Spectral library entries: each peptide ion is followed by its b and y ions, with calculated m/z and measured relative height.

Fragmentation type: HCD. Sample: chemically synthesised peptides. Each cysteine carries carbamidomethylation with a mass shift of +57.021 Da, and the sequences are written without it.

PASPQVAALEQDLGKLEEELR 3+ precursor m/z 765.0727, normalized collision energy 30
169.097	463	b2
256.129	485	b3
288.203	95	y2
481.241	121	b5
487.269	113	y8++
580.309	150	b6
788.415	191	y6
821.936	202	y14++
857.455	642	y15++
906.989	528	y16++
971.018	84	y17++
973.531	110	y8
1019.544	999	y18++
1063.060	528	y19++
1086.615	93	y9
1098.579	255	y20++

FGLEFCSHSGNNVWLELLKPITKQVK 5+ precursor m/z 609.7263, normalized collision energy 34
147.113	262	y1
205.097	355	b2
246.181	104	y2
318.181	207	b3
374.240	84	y3
407.263	94	y7++
447.224	230	b4
470.641	47	y12+++
471.311	143	y8++
502.335	74	y4
527.853	60	y9++
584.395	211	y10++
594.292	58	b5
603.382	108	y5
618.759	251	b11++
648.916	509	y11++
675.780	494	b12++
705.458	700	y12++
725.314	111	b13++
798.498	518	y13++
813.519	999	y7
866.800	90	y22+++
909.814	67	y23+++
941.614	224	y8
1054.698	90	y9

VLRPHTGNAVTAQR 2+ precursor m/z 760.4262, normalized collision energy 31
175.119	41	y1
369.261	71	b3
473.764	15	b9++
475.262	8	y4
523.299	7	b10++
574.331	7	y5
576.299	24	y11++
603.373	5	b5
609.341	6	b12++
673.370	14	b13++
761.442	999	b7
816.432	11	y8
917.480	14	y9
1045.590	7	b10
1151.592	94	y11
1217.675	6	b12
1345.734	19	b13

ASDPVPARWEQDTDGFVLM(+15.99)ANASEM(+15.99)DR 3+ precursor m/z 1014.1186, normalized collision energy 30
175.119	321	y1
371.156	268	b4
470.225	406	b5
566.224	118	y4
585.250	109	y10++
653.256	450	y5
724.293	421	y6
784.852	78	b14++
813.363	392	b15++
838.336	873	y7
886.897	236	b16++
909.373	999	y8
936.432	315	b17++
980.495	118	b9
1056.408	782	y9
1169.493	987	y10
1268.561	298	y11
1352.623	360	b12

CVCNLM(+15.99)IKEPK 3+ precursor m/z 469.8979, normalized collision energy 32
147.113	362	y1
187.108	46	y3++
244.166	999	y2
260.106	245	b2
373.208	60	y3
381.215	32	y6++
420.137	71	b3
437.757	71	y7++
494.778	101	y8++
501.303	146	y4
574.794	310	y9++
614.387	177	y5
624.328	64	y10++
647.264	92	b5
761.423	114	y6
874.507	62	y7
988.550	38	y8

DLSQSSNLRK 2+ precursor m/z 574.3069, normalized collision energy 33
147.113	38	y1
229.118	488	b2
303.214	55	y2
316.150	91	b3
352.706	40	y6++
416.298	37	y3
416.735	113	y7++
444.209	15	b4
460.251	768	y8++
516.793	197	y9++
530.341	99	y4
531.241	15	b5
617.373	296	y5
704.405	999	y6
832.464	400	y7
919.496	888	y8
1001.501	16	b9

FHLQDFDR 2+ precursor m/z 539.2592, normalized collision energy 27
175.119	123	y1
285.135	920	b2
290.146	14	y2
397.196	2	y6++
398.219	247	b3
437.214	125	y3
465.725	757	y7++
526.277	33	b4
552.241	105	y4
641.304	54	b5
680.300	339	y5
788.373	7	b6
793.384	999	y6
903.400	38	b7
930.443	18	y7

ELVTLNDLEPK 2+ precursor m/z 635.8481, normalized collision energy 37
147.113	135	y1
243.134	728	b2
244.166	999	y2
342.202	59	b3
373.208	78	y3
443.250	32	b4
486.292	148	y4
556.334	8	b5
601.319	89	y5
715.362	297	y6
785.404	17	b7
828.446	199	y7
929.494	374	y8
1028.562	148	y9

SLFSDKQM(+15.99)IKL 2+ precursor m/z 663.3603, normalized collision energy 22
132.102	203	y1
201.123	337	b2
260.197	446	y2
489.768	151	y8++
550.251	222	b5
563.302	693	y9++
597.813	969	b10++
648.375	161	y5
776.470	236	y6
953.440	282	b8
978.529	305	y8
1066.524	999	b9
1125.597	307	y9

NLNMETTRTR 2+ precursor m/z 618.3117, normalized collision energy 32
175.119	731	y1
228.134	999	b2
276.167	158	y2
317.685	187	y5++
342.177	538	b3
447.727	145	y7++
473.218	114	b4
504.748	525	y8++
561.290	398	y9++
634.363	336	y5
763.406	269	y6
894.446	248	y7
960.457	152	b8
1008.489	385	y8
1061.504	109	b9